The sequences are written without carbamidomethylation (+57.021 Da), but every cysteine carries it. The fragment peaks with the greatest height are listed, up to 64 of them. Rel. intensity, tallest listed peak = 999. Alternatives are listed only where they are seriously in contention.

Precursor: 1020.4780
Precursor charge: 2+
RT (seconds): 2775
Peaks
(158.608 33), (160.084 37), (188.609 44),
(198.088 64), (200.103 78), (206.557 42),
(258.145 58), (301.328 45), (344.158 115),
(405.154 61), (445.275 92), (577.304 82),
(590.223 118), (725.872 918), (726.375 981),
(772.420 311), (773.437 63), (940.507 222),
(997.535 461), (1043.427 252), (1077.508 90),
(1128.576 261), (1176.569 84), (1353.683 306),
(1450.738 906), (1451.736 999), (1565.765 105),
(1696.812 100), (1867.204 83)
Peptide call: GSAQMDPPQMGPAPTEAVQK (0.90)
Modifications: none
Elemental formula: C85H138N24O30S2
Calculated mass: 2038.9452 Da
Explained intensity: 91%
Bonds covered: 9 of 19
Source protein: RE1-silencing transcription factor (REST, Q13127)
Measured neutral mass: 2038.941 Da
Peak annotations: 1451.736 (y14 iso1), 726.375 (y14^2+ iso1), 725.872 (y14^2+), 1450.738 (y14), 997.535 (y10), 772.420 (y7), 1353.683 (y13), 1128.576 (y11), 1043.427 (b10), 940.507 (y9), 590.223 (b6), 344.158 (b4), 1565.765 (y15), 1696.812 (y16), 445.275 (y4), 200.103 (int. AQ), 198.088 (b3-H2O), 258.145 (y2-NH3)

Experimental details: Sample from Homo sapiens. For digestion, trypsin was used. Frag. method: HCD.